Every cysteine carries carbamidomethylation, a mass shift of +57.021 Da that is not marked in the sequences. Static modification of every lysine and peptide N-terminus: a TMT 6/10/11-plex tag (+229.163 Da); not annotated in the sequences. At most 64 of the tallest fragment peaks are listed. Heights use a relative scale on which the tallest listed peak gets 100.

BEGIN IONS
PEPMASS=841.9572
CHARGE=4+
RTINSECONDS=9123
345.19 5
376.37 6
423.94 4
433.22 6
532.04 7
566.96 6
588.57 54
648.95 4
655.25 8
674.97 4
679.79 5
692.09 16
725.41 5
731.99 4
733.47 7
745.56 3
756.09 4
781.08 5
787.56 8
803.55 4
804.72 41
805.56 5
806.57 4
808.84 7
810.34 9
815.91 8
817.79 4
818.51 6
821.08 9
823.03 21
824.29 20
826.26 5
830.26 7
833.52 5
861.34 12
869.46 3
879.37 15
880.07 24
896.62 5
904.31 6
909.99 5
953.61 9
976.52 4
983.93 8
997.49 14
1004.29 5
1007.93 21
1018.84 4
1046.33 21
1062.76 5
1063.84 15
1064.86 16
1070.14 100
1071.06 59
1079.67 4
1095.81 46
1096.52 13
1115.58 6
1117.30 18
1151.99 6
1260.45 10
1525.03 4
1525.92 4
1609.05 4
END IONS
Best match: DYFYASRPESQALPYGDISELKK (firm)
Formula: C146[13C]12H241N32[15N]3O45
Monoisotopic mass: 3363.7959 Da
Precursor mass error: +1.1 ppm
Intensity explained: 46%
Cleavages seen: 16 of 22
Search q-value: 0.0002
Species: Homo sapiens
Neutral mass: 3363.800 Da
Order taken from the database: A5-S6, P8-E9, S10-Q11, Y15-D17, S19-E20
Annotation: {"y1 +K": 376.37, "y2 +K": 733.47, "y3++ +L": 423.94, "y5 +SE": 1062.76, "y5++": 532.04, "y6++ +I": 588.57, "y9++ +YGD": 756.09, "y10++ +P": 804.72, "y12++ +AL": 896.62, "y14++ +SQ": 1004.29, "y16++ +PE": 1117.30, "y21+++": 953.61, "y22+++ +Y": 1007.93, "b1 +D": 345.19, "b3 +YF": 655.25, "b4 +Y": 818.51, "b6 +AS": 976.52, "b7++ +R": 566.96, "b9++ +PE": 679.79, "b11++ +SQ": 787.56, "b12++ +A": 823.03, "b13++ +L": 879.37, "b17++": 1095.81, "b18++ +I": 1151.99, "b20++ +SE": 1260.45, "b22+++ +LK": 997.49, "b7-NH3": 1115.58, "y11++ or a5": 861.34}

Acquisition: Sample source (organism): Homo sapiens. Recorded for this sample: run type: fraction series; strain: Jurkat; material: cells; health: T-cell acute lymphoblastic leukemia cell line; time: 4 hours; tmt channels: vehicle (DMSO) x3, ALV1 1 µM, ALV2 1 µM; fraction: 7. Proteolysis was carried out with trypsin. MS/MS on Orbitrap Fusion Lumos, fragmentation by CID. Fragment tolerance: 0.5 m/z.